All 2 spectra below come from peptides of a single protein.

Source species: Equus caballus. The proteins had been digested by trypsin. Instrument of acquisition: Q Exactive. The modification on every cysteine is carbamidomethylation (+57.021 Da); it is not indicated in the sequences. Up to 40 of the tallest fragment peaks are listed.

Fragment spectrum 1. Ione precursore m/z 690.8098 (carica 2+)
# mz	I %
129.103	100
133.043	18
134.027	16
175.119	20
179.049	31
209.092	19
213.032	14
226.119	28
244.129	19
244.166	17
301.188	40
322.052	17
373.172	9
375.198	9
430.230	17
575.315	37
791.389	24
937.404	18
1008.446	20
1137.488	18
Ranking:
1. DKEACFAEEGPK - firm
Matched peaks: {"y2 +PK": 244.17, "y3 +G": 301.19, "y4 +E": 430.23, "y8": 937.40, "y9 +A": 1008.45, "y10 +E": 1137.49, "b2 +DK": 244.13, "b3 +E": 373.17, "y1-H2O": 129.10, "b2-H2O": 226.12, "immonium C(cam)": 133.04}

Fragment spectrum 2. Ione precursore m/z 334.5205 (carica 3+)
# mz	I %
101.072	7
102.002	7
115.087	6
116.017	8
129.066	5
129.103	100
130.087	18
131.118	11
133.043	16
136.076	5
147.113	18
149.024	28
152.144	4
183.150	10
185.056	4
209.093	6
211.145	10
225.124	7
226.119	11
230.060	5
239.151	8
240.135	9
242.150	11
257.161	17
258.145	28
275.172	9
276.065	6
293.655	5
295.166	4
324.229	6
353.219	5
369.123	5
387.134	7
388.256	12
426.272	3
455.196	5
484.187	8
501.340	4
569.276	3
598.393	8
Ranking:
1. CDKPLLQK - firm
Matched peaks: {"y1 +K": 147.11, "y2 +Q": 275.17, "y3 +L": 388.26, "y4 +L": 501.34, "y5 +P": 598.39, "b2 +CD": 276.07, "y1-H2O": 129.10, "y1-NH3": 130.09, "y2-H2O": 257.16, "y2-NH3": 258.15, "b3-NH3": 387.13, "b4-NH3": 484.19, "a1": 133.04, "int PLL": 324.23, "immonium Q": 101.07}

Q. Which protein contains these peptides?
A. Albumin (ALB, P35747).

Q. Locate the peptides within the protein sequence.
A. CDKPLLQK (302-309), DKEACFAEEGPK (586-597).

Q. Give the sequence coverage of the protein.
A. Coverage 3% (20/607 residues).